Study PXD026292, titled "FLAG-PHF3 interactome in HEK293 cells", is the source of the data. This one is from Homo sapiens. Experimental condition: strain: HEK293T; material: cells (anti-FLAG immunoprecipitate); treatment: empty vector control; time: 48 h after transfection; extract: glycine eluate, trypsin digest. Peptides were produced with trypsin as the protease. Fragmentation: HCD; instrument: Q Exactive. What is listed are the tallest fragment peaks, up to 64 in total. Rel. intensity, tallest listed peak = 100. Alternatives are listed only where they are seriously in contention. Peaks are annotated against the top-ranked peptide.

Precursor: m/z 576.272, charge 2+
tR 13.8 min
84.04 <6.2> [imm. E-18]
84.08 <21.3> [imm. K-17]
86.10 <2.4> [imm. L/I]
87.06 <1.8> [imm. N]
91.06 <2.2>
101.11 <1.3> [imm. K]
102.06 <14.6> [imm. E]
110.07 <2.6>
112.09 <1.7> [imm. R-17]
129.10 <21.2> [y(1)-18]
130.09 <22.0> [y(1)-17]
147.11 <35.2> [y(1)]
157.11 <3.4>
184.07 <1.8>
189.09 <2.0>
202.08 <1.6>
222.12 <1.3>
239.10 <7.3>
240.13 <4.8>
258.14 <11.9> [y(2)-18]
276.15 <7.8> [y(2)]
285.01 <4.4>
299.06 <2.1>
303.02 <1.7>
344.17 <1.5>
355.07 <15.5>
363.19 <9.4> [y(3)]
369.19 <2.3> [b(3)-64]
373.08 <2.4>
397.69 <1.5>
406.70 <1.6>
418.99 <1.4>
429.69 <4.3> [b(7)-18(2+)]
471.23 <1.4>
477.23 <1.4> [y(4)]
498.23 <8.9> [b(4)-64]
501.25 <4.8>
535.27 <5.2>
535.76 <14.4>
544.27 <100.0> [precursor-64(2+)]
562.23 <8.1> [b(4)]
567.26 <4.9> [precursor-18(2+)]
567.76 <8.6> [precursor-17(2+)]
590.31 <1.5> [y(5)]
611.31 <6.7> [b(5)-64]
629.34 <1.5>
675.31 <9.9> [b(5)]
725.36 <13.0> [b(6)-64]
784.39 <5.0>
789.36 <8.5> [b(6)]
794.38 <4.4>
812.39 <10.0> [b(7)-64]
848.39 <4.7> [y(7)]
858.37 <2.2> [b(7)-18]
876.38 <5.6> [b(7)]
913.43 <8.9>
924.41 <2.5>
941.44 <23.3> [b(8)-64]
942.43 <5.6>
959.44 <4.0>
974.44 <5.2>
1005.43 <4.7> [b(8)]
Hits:
  RM[Oxidation]EELNSEK, confident, 99%
Modifications: oxidation on M2
Chemical formula: C45H78N14O19S
Theoretical neutral mass: 1150.5288 Da
Explained intensity: 76%
Backbone bonds with an ion: 6 of 8
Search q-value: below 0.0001
Protein's organism: Homo sapiens
Neutral mass: 1150.529 Da
Stretches of unproven order: R1-M2